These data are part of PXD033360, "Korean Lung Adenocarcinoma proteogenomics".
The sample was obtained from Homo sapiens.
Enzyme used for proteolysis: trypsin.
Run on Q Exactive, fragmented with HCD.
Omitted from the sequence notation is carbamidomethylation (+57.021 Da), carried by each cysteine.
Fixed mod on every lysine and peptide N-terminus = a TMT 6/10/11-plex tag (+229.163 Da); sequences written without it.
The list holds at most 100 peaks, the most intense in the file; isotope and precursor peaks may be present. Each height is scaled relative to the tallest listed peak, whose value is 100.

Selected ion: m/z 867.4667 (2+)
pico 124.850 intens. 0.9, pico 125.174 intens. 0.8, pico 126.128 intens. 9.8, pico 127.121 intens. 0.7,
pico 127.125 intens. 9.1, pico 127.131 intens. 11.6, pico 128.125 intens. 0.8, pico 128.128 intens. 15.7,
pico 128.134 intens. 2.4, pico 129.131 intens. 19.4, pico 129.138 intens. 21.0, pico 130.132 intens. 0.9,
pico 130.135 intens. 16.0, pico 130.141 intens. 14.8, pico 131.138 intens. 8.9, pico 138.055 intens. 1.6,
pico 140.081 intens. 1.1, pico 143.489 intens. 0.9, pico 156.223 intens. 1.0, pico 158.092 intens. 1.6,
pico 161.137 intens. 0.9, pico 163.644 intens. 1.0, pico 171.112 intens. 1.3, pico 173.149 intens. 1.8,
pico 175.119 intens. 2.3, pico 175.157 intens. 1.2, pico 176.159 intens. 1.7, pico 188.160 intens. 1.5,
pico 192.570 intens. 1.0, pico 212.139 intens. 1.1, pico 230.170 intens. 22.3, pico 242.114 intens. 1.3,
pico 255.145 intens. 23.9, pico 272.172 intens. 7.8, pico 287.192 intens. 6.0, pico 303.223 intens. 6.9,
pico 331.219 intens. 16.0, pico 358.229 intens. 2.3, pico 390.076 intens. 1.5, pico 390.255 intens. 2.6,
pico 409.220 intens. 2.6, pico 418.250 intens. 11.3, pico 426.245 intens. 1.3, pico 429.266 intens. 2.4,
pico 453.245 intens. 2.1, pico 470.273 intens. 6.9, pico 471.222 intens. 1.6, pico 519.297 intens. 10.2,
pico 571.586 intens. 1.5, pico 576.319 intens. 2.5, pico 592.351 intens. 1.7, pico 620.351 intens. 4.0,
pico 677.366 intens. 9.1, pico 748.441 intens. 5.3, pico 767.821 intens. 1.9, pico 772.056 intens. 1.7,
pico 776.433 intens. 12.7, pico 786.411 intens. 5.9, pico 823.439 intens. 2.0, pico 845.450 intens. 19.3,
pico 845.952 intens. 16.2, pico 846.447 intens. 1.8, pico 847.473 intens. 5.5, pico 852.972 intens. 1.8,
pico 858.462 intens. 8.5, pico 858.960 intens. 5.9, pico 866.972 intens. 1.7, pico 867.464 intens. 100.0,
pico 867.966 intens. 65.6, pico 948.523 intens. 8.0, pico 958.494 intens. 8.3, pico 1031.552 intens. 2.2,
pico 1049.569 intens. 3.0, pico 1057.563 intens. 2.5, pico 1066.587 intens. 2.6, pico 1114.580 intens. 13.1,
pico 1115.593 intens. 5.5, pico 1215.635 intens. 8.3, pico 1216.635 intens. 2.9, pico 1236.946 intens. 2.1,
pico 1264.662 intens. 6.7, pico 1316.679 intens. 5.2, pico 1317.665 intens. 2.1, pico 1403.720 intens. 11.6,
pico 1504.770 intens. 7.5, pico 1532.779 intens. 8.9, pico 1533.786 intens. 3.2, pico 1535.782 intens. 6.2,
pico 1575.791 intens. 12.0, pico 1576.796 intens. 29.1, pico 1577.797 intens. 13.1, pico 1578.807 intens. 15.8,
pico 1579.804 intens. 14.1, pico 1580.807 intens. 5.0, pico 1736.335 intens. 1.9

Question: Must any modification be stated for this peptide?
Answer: None.

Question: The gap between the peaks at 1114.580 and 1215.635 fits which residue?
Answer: The spacing comes out at 101.055. That corresponds to threonine (T), residue mass 101.048.

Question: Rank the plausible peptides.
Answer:
* TSTTGVATTQSPTPR	near certain

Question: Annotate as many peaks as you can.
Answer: 175.119 -> y1, 272.172 -> y2, 470.273 -> y4, 786.411 -> y7, 958.494 -> y9, 1057.563 -> y10, 1114.580 -> y11, 1215.635 -> y12, 1316.679 -> y13, 1403.720 -> y14, 331.219 -> b1, 418.250 -> b2, 519.297 -> b3, 620.351 -> b4, 677.366 -> b5, 776.433 -> b6, 847.473 -> b7, 948.523 -> b8, 1049.569 -> b9, 1264.662 -> b11, 158.092 -> y1-NH3, 255.145 -> y2-NH3, 453.245 -> y4-NH3, 1031.552 -> b9-H2O, 303.223 -> a1, 390.255 -> a2, 592.351 -> a4, 748.441 -> a6, 858.462 -> p-H2O++, 867.464 -> p++, 171.112 -> internal VA, 230.170 -> cleaved tag, 126.128 -> reporter ion, 127.121 -> reporter ion, 127.125 -> reporter ion, 127.131 -> reporter ion, 128.125 -> reporter ion, 128.128 -> reporter ion, 128.134 -> reporter ion, 129.131 -> reporter ion, 129.138 -> reporter ion, 130.132 -> reporter ion, 130.135 -> reporter ion, 130.141 -> reporter ion, 131.138 -> reporter ion, 858.960 -> p-H2O++ isotope, 867.966 -> p++ isotope, 1216.635 -> y12 isotope

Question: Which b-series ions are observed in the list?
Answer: b1, b2, b3, b4, b5, b6, b7, b8, b9 and b11.

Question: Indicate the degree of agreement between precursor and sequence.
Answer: Theory gives m/z 867.4652; the error is then +1.7 ppm.

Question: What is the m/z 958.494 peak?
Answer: The annotation at m/z 958.494 is y9, which stands for the last 9 residues (ATTQSPTPR), charge 1+.